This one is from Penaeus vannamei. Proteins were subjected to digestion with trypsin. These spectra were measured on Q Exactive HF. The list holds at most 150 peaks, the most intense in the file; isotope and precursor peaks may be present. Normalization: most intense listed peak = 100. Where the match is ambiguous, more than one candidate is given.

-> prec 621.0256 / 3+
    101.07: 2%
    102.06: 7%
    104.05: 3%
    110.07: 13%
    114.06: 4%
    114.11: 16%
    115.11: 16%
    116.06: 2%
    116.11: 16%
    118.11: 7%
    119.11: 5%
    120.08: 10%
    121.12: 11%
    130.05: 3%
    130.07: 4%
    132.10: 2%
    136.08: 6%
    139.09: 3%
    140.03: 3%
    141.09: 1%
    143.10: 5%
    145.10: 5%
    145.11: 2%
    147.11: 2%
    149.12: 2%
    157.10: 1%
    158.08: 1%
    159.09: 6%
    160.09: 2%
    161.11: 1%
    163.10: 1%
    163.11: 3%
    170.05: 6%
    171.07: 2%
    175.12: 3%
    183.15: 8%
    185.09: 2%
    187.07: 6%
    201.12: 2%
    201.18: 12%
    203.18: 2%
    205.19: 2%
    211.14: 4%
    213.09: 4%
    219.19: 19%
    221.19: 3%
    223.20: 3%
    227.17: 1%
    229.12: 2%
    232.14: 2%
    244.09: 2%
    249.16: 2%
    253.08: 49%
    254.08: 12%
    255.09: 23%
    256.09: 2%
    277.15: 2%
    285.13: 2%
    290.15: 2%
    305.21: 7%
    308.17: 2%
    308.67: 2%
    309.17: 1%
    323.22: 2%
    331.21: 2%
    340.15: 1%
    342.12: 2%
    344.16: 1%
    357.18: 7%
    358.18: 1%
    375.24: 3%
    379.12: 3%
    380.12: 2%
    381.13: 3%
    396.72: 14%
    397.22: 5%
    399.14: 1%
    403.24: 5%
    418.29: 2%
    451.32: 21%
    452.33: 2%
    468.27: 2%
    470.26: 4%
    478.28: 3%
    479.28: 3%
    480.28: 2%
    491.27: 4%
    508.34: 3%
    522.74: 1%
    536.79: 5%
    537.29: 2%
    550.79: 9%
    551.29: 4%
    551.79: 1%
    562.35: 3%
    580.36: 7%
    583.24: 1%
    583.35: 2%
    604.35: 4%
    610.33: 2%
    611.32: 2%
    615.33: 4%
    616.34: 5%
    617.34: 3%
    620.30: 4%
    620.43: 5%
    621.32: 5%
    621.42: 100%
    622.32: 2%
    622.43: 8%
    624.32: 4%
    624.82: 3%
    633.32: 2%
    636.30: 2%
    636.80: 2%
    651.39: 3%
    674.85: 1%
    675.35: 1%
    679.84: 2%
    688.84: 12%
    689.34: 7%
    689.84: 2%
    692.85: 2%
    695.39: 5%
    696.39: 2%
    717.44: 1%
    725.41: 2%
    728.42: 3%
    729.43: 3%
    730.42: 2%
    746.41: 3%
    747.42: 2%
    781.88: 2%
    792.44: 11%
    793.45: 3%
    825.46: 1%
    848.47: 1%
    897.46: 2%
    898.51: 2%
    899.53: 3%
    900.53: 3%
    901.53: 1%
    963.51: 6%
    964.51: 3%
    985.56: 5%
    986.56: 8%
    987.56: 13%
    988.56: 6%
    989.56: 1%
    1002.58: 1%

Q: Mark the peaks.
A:
451.32,y1+
580.36,y2+
695.39,y3+
792.44,y4+
396.72,y4++
1002.58,y6+
229.12,b2+
357.18,b3+
470.26,b4+
583.35,b5+
746.41,b6+
562.35,y2-H2O+
985.56,y6-NH3+
340.15,b3-NH3+
201.12,a2+
101.07,immonium Q
102.06,immonium E
136.08,immonium Y
114.11,reporter
115.11,reporter
116.11,reporter
118.11,reporter
119.11,reporter
121.12,reporter
358.18,b3+ 13C
397.22,y4++ 13C
696.39,y3+ 13C
793.45,y4+ 13C

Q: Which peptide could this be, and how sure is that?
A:
* LDQLIYIPLPDEK(+304.21) (prob. 99%)

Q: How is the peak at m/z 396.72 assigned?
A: What appears at m/z 396.72 is y4++, namely the last 4 residues (PDEK), charge 2+.

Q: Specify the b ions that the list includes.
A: b2, b3, b4, b5 and b6.

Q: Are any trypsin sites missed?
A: Count: 0.

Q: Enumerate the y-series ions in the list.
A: y1, y2, y3, y4 and y6.